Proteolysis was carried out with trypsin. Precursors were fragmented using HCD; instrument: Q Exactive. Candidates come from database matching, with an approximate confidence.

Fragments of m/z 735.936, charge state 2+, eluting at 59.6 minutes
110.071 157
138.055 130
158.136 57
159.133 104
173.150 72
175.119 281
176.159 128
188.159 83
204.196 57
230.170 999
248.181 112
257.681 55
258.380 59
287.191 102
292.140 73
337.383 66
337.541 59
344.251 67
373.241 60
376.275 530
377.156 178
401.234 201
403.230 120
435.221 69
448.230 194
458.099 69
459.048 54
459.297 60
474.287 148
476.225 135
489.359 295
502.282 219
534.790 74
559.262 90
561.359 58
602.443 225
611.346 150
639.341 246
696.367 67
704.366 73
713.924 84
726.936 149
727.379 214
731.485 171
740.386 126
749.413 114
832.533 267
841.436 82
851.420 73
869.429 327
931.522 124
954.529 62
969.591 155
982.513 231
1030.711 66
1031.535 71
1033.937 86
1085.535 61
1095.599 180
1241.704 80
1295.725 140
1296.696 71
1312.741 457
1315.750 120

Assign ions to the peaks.
230.170,whole tag
376.275,y1
869.429,b6
489.359,y2
832.533,y5
639.341,b4
982.513,b7
602.443,y3
502.282,b3
401.234,b2
1095.599,b8
731.485,y4
110.071,Imm-H
969.591,y6
611.346,a4
726.936,parent-H2O 2+
474.287,a3
740.386,b5
287.191,b1
841.436,a6
851.420,b6-H2O
435.221,b6 2+
373.241,a2

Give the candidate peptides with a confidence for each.
(tmt)-GNTHTEILK(tmt), 0.99

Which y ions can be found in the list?
y1, y2, y3, y4, y5 and y6.